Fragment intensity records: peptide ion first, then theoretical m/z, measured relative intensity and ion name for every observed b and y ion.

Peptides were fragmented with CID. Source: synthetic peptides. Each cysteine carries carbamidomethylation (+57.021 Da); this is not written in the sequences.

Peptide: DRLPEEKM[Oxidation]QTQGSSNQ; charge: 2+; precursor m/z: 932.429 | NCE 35
385.219	125 b3
492.205	42 y5
611.315	416 b5
620.263	83 y6
721.311	125 y7
740.357	333 b6
758.857	42 b13++
802.373	42 b14++
849.370	83 y8
859.394	500 b15++
868.452	541 b7
874.915	999 y15++
996.405	83 y9
1015.488	125 b8
1124.500	125 y10
1143.546	166 b9
1244.594	83 b10
1253.543	208 y11
1372.653	208 b11
1479.638	83 y13
1592.722	42 y14

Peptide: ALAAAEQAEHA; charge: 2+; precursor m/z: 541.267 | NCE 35
185.128	280 b2
227.114	200 y2
256.166	370 b3
327.203	330 b4
356.156	180 y3
378.170	40 y7++
398.240	400 b5
413.688	40 y8++
427.194	420 y4
449.207	779 y9++
496.743	589 b10++
505.749	70 y10++
527.282	210 b6
555.252	290 y5
655.341	290 b7
684.295	859 y6
726.378	210 b8
755.332	999 y7
826.369	679 y8
855.421	310 b9
897.406	949 y9

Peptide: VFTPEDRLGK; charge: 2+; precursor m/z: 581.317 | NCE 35
204.134	10 y2
247.144	200 b2
317.218	10 y3
348.192	210 b3
359.198	10 y6++
407.725	400 y7++
458.248	949 y8++
473.319	140 y4
508.264	40 b9++
531.783	150 y9++
588.346	80 y5
689.314	40 b6
717.389	60 y6
814.442	999 y7
845.415	10 b7
915.489	350 y8
958.499	30 b8
1015.521	40 b9
1062.558	10 y9

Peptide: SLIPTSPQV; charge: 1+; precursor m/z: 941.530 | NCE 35
343.198	180 y3
430.230	60 y4
599.340	110 b6
628.330	999 y6
741.414	130 y7
824.451	50 b8

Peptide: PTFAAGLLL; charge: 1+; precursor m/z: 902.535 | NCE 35
346.176	10 b3
415.292	40 y4
417.213	60 b4
486.329	20 y5
488.250	90 b5
545.272	110 b6
557.366	30 y6
658.356	749 b7
704.434	40 y7
771.440	999 b8

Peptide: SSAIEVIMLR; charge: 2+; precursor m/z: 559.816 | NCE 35
175.071	80 b2
246.108	140 b3
288.203	280 y2
316.202	10 y5++
359.193	260 b4
380.723	10 y6++
419.243	629 y3
437.265	60 y7++
488.235	220 b5
516.299	20 y9++
532.328	609 y4
587.304	300 b6
631.396	480 y5
700.388	380 b7
760.439	999 y6
831.428	230 b8
873.523	240 y7
944.512	310 b9

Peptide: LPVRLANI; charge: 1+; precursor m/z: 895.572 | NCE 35
466.314	120 b4
579.398	30 b5
586.367	60 y5
650.435	50 b6
685.436	40 y6
764.478	230 b7
782.488	999 y7

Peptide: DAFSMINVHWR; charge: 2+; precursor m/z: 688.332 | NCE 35
334.140	100 b3
361.198	509 y2
412.730	50 y6++
421.172	90 b4
478.250	90 y7++
498.257	829 y3
521.766	410 y8++
552.212	110 b5
595.300	659 y9++
597.326	290 y4
601.277	10 b10++
630.819	330 y10++
665.296	140 b6
711.369	999 y5
779.339	50 b7
824.453	849 y6
878.408	290 b8
955.493	410 y7
1015.467	490 b9
1042.525	549 y8
1189.594	50 y9
1201.546	190 b10